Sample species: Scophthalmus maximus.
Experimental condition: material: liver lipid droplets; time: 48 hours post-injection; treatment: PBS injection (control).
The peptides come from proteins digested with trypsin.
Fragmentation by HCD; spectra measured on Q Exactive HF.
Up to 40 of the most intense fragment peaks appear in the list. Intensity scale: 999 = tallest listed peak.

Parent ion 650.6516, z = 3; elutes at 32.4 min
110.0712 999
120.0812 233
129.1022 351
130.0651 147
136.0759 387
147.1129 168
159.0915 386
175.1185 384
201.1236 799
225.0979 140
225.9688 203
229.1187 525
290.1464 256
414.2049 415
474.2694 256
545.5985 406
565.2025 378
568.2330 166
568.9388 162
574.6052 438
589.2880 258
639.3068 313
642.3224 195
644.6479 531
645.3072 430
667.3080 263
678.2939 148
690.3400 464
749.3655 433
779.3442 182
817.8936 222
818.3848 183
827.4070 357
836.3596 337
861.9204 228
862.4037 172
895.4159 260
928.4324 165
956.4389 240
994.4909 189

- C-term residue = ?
  Arginine, R.

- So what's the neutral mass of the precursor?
  By the relation M = (m/z − 1.00728) × 3, M is 1948.933 Da.

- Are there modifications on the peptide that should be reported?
  None.

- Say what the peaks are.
  y1 +R (175.1185), y4 +GLE (474.2694), y5 +D (589.2880), y6 +T (690.3400), y7 +H (827.4070), y7++ (414.2049), y8 +E (956.4389), y11++ +VEV (642.3224), y13++ +DV (749.3655), y14++ +H (817.8936), y14+++ (545.5985), y15+++ +S (574.6052), b2 +DL (229.1187), b5 +SHD (568.2330), b6 +V (667.3080), b8 +VE (895.4159), b9 +V (994.4909), a2 (201.1236), a6 (639.3068), precursor-H2O+++ (644.6479), int. SH (225.0979), immonium H (110.0712)

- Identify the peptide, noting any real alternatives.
  - DLSHDVVEVEHTDGLER	very likely, 90%